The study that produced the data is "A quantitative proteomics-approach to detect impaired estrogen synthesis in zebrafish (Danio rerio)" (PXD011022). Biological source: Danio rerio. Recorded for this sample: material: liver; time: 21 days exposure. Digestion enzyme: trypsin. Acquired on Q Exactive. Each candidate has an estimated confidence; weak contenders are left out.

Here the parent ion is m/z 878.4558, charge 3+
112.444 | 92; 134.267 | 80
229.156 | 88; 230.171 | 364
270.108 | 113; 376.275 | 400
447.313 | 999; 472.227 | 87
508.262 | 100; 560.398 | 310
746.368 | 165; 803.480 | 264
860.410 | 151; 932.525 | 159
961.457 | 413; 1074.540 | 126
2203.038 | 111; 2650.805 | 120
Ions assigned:
* 376.275 = y1
* 447.313 = y2
* 560.398 = y3
* 803.480 = y5
* 932.525 = y6
* 746.368 = b4
* 860.410 = b5
* 961.457 = b6
* 1074.540 = b7
* 230.171 = intact tag
Interpretation: [+229.1629]-WNTDNTLGTEINIEDQIAK[+229.1629], 90%
PTMs: a TMT 6/10/11-plex tag on the N-terminus and a TMT 6/10/11-plex tag on K19
Share of listed intensity explained: 81%
Bonds covered: 9 of 18